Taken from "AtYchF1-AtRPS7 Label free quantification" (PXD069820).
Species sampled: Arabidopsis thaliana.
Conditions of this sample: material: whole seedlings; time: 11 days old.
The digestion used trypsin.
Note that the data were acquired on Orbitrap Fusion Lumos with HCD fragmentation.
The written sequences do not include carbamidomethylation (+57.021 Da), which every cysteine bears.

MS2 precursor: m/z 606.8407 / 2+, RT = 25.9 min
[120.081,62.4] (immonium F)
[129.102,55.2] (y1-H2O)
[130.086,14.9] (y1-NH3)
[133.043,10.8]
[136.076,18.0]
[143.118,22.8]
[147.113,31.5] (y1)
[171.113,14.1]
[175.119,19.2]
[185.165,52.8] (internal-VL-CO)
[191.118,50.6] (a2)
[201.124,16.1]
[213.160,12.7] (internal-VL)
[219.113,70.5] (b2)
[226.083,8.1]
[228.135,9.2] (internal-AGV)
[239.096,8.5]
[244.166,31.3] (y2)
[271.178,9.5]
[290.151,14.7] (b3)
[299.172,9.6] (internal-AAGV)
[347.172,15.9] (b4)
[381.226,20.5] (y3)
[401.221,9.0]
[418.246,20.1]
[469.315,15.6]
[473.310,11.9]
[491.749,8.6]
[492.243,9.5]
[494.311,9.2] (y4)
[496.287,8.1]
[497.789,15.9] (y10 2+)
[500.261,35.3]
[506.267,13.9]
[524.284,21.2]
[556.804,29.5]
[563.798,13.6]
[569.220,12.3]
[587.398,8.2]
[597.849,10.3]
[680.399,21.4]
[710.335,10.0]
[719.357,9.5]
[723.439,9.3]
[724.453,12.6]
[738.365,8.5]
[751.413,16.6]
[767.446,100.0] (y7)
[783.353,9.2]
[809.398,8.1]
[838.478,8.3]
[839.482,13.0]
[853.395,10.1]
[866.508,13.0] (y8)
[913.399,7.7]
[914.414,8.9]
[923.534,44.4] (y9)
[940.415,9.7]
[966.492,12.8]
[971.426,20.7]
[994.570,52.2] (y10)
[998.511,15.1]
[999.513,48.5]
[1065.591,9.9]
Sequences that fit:
1. FAAGVSSVLHPK (almost certain)
Backbone bonds with an ion: 8 of 11
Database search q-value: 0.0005
Measured neutral mass: 1211.667 Da
Stretches of unproven order: F1-A2, S6-V8